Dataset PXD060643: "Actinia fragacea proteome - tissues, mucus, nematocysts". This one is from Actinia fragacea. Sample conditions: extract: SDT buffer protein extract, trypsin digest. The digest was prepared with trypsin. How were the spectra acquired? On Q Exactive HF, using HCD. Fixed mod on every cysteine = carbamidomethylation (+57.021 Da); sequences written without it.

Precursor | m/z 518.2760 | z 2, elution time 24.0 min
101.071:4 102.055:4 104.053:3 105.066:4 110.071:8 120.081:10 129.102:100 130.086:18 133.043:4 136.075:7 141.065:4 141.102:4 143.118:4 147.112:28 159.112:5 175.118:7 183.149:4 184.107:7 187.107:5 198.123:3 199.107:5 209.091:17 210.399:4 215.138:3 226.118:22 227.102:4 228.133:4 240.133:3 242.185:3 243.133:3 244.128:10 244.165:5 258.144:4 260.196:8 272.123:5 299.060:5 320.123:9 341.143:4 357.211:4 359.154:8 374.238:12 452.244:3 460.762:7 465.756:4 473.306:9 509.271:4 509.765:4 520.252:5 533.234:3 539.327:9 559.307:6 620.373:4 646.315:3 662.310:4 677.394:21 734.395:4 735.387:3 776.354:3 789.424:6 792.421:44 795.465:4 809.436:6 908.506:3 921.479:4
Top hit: DKDGFVNLK (secure, 99%)
Modified residues: none
Formula: C46H74N12O15
Theoretical neutral mass: 1034.5397 Da
Precursor error: -2.1 ppm
Share of listed intensity explained: 65%
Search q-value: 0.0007
Observed mass: 1034.537 Da
Stretches of unproven order: none
Peak identities:
101.071 4 ?
102.055 4 ?
104.053 3 ?
105.066 4 ?
110.071 8 ?
120.081 10 imm. F
129.102 100 y1-H2O
130.086 18 y1-NH3
133.043 4 ?
136.075 7 ?
141.065 4 ?
141.102 4 ?
143.118 4 ?
147.112 28 y1
159.112 5 ?
175.118 7 ?
183.149 4 ?
184.107 7 ?
187.107 5 ?
198.123 3 ?
199.107 5 ?
209.091 17 ?
210.399 4 ?
215.138 3 ?
226.118 22 b2-H2O
227.102 4 b2-NH3
228.133 4 int NL
240.133 3 ?
242.185 3 y2-H2O
243.133 3 ?
244.128 10 b2
244.165 5 ?
258.144 4 ?
260.196 8 y2
272.123 5 ?
299.060 5 ?
320.123 9 int DGF
341.143 4 b3-H2O
357.211 4 y3-NH3
359.154 8 b3
374.238 12 y3
452.244 3 y8-NH3(2+)
460.762 7 y8(2+)
465.756 4 ?
473.306 9 y4
509.271 4 parent-H2O(2+)
509.765 4 parent-NH3(2+)
520.252 5 ?
533.234 3 ?
539.327 9 ?
559.307 6 ?
620.373 4 y5
646.315 3 ?
662.310 4 b6
677.394 21 y6
734.395 4 ?
735.387 3 ?
776.354 3 b7
789.424 6 ?
792.421 44 y7
795.465 4 ?
809.436 6 ?
908.506 3 ?
921.479 4 ?